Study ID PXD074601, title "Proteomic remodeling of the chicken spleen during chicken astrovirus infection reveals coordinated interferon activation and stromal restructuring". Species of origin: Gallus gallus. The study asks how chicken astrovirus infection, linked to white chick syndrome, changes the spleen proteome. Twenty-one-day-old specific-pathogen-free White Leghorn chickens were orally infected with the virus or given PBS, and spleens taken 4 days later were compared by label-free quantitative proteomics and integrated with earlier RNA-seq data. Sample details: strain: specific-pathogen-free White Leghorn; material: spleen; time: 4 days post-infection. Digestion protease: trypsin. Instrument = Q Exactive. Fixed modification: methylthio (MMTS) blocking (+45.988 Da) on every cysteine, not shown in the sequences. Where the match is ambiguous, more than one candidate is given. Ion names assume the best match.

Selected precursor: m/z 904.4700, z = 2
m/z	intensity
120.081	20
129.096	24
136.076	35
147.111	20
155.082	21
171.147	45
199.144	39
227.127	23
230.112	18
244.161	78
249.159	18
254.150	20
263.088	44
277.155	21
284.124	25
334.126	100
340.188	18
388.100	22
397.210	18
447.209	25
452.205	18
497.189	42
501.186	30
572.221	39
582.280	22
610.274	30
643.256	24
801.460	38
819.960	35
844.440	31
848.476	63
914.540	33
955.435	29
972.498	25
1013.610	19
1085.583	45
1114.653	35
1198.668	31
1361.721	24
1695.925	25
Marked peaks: 136.076 -> imm(Y), 147.111 -> y_1, 263.088 -> b_2, 334.126 -> b_3, 447.209 -> b_4, 497.189 -> internal-CALY, 582.280 -> a_5, 610.274 -> b_5, 844.440 -> y_8, 972.498 -> y_9, 1085.583 -> y_10, 1198.668 -> y_11, 1361.721 -> y_12
Ranked matches:
  ICALYILQGTVEDVPK 0.99
Monoisotopic mass: 1806.9260 Da
Error: -0.3 ppm
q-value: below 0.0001
From protein: Malectin (MLEC, A0A8V1A1R4)
Protein positions: 191-206
Neutral mass: 1806.925 Da
Stretches of unproven order: I1-C2, G9-P15